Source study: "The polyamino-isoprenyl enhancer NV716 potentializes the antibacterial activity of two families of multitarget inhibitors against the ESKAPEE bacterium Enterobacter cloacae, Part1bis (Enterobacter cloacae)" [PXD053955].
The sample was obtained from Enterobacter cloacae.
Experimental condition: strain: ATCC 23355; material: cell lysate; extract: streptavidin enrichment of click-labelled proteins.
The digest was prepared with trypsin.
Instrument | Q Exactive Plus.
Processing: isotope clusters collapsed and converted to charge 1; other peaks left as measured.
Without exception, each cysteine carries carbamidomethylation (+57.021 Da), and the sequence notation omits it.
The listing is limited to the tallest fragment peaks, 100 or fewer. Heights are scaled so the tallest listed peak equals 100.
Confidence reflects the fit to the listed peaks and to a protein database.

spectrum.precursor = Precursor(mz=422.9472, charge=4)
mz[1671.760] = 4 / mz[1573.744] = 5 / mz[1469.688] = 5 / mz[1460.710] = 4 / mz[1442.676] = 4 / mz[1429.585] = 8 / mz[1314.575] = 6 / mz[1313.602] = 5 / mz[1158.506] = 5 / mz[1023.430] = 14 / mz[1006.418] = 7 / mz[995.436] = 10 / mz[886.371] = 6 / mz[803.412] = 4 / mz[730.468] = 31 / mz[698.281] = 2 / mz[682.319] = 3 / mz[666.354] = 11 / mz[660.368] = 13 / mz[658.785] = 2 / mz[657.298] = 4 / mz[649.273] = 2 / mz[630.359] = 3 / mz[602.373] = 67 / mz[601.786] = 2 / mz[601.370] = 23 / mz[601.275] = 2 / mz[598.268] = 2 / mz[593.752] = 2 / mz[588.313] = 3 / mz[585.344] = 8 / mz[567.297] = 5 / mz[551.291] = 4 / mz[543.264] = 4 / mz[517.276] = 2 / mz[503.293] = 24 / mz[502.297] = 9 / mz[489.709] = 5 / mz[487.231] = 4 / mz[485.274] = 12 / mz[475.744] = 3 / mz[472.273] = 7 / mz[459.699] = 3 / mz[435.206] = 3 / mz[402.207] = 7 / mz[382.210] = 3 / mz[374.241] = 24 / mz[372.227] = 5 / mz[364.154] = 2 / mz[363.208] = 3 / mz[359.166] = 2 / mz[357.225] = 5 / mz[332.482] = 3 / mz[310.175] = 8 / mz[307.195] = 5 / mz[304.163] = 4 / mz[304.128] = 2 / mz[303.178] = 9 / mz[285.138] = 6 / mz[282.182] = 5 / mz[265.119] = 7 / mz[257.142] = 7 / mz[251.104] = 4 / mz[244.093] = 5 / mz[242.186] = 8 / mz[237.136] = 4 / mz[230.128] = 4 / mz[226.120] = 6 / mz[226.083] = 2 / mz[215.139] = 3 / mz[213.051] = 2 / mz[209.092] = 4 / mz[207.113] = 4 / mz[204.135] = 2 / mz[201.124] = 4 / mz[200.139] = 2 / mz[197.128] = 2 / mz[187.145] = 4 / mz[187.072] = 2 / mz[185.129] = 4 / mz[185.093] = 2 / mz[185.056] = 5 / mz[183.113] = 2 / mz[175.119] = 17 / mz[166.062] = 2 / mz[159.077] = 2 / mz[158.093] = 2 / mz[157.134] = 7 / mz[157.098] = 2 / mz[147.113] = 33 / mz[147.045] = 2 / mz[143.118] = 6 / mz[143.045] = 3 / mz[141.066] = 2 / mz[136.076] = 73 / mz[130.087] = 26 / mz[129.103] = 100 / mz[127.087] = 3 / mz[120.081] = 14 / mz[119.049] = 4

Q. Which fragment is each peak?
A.
ion	m/z
y1-H2O	129.103
imm(Y)	136.076
y1	147.113
y1-NH3	130.087
y4	374.241
b8	1023.430
imm(F)	120.081
y5-H2O	485.274
y6	666.354
a8	995.436
b12	1429.585
y2-H2O	242.186
y7^2+	402.207
y11-NH3	1314.575
b7	886.371
y13	1573.744
y11-H2O	1313.602
int(EGG)	244.093
y12-NH3	1442.676
y7	803.412
y11-H2O^2+	657.298
y8^2+	475.744
b10-H2O^2+	649.273
b9^2+	593.752
int(EGG-H2O)	226.083
y10^2+	601.786
b2-NH3	213.051

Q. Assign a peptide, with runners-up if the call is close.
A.
1. DNKEDHFHYEGGIK - 99%

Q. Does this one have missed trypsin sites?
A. Uncut after K3; total 1.

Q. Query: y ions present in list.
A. y1, y4, y6, y7, y8, y10 and y13.

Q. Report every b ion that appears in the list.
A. b7, b8, b9 and b12.